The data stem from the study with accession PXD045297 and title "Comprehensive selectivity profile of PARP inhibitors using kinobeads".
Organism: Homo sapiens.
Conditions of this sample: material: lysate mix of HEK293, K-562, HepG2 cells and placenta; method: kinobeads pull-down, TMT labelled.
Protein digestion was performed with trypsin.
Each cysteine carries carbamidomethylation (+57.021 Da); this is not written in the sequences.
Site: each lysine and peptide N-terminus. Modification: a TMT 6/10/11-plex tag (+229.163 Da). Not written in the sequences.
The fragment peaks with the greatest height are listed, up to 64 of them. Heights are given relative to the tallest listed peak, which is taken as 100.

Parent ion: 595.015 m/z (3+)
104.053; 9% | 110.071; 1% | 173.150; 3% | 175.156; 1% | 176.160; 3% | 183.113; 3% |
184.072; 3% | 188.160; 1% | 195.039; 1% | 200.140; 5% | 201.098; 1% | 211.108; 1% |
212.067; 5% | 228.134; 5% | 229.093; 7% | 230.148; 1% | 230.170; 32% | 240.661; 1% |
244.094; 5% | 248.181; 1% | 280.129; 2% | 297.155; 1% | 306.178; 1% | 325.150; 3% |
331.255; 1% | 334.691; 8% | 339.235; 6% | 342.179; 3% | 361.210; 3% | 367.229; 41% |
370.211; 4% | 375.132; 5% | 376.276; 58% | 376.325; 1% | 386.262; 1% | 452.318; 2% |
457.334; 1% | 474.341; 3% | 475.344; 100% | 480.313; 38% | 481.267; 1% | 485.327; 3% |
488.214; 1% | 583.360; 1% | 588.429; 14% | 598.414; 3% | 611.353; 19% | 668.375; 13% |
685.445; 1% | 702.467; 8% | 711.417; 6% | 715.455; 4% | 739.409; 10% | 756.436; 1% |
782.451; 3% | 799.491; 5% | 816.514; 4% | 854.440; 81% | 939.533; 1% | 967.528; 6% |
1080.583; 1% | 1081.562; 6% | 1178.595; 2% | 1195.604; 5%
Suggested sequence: HLMGADLNNIVK (confidence 99%)
Modified residues: only the fixed ones
Calculated monoisotopic mass: 1782.0228 Da
Explained intensity: 89%
Backbone bonds with an ion: 11 of 11
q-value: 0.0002
Observed mass: 1782.023 Da
Peptide ends: one end was not made by the enzyme
Ion assignments:
- 104.053: immonium M
- 110.071: immonium H
- 200.140: internal LN-CO
- 201.098: internal NN-CO
- 228.134: internal LN
- 229.093: internal NN
- 230.170: whole tag
- 240.661: b2²⁺
- 244.094: internal GAD
- 306.178: b3²⁺
- 334.691: b4²⁺
- 339.235: a1
- 342.179: internal LNN
- 367.229: b1
- 370.211: b5²⁺
- 375.132: internal MGAD
- 376.276: y1
- 452.318: a2
- 457.334: y2-H2O
- 475.344: y2
- 480.313: b2
- 583.360: a3
- 588.429: y3
- 611.353: b3
- 668.375: b4
- 685.445: y4-NH3
- 702.467: y4
- 711.417: a5
- 739.409: b5
- 799.491: y5-NH3
- 816.514: y5
- 854.440: b6
- 939.533: a7
- 967.528: b7
- 1081.562: b8
- 1195.604: b9